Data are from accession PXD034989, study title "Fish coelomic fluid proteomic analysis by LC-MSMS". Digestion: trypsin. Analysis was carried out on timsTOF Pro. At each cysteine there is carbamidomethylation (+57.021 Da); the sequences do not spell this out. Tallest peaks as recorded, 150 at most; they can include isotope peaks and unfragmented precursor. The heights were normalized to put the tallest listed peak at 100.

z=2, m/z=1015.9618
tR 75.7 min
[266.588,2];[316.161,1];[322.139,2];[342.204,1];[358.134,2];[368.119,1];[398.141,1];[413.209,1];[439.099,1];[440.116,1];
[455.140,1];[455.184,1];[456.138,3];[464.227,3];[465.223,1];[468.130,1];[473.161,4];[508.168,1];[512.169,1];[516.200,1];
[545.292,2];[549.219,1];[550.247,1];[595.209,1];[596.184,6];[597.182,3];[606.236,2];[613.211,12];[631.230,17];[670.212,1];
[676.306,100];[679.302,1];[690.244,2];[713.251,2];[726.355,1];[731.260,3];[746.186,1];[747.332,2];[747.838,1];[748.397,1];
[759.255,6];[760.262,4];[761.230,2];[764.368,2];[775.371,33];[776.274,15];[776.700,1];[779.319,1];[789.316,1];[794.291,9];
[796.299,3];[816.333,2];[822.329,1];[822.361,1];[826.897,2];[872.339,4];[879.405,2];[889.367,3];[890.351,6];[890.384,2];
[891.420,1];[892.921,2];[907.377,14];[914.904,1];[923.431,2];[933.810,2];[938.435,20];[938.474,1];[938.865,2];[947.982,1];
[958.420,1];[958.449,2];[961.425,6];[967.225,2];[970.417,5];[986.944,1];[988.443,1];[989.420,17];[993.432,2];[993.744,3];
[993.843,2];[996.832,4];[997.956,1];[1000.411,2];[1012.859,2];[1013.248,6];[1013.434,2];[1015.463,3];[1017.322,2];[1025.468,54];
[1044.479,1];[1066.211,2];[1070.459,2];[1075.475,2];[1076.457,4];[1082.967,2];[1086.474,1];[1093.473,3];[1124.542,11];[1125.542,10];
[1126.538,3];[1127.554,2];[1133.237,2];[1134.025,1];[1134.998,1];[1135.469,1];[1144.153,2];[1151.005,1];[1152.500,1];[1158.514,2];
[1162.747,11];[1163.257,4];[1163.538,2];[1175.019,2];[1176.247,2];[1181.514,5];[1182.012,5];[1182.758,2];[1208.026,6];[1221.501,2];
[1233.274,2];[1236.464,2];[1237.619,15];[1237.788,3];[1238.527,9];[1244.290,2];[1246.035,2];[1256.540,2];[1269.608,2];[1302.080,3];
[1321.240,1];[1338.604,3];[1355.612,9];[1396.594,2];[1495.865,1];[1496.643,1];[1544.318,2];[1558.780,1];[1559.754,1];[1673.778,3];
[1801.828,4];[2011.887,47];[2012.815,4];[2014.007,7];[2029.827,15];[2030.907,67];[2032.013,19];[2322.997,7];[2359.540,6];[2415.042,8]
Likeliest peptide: DNQDGTYLVSYVPDMTGR - 99%
Modified residues: none; Monoisotopic mass: 2029.9051 Da; Precursor error: +1.9 ppm; Bonds covered: 12 of 17; Measured neutral mass: 2029.909 Da; Residues the ladder does not order: G5-T6, P13-D14, M15-R18
Interpreted peaks:
| m/z | ion |
|---|---|
| 676.306 | y6+ |
| 2030.907 | prec+ |
| 1025.468 | y9+ |
| 775.371 | y7+ |
| 938.435 | y8+ |
| 989.420 | b9-NH3+ |
| 631.230 | b6+ |
| 1237.619 | y11+ |
| 776.274 | b7-H2O+ |
| 907.377 | b8+ |
| 1124.542 | y10+ |
| 1125.542 | y10+ iso1 |
| 794.291 | b7+ |
| 1355.612 | b12+ |
| 1238.527 | b11-H2O+ |
| 890.351 | b8-NH3+ |
| 473.161 | b4+ |
| 1076.457 | b10-NH3+ |
| 1801.828 | y16+ |
| 456.138 | b4-NH3+ |
| 1126.538 | y10+ iso2 |
| 1093.473 | b10+ |
| 889.367 | b8-H2O+ |
| 1673.778 | y15+ |
| 464.227 | y4+ |
| 358.134 | b3+ |
| 1256.540 | b11+ |
| 958.449 | y17++ |
| 322.139 | internal GTY |
| 1075.475 | b10-H2O+ |
| 988.443 | b9-H2O+ |
| 316.161 | y3-NH3+ |
| 512.169 | b5-H2O+ |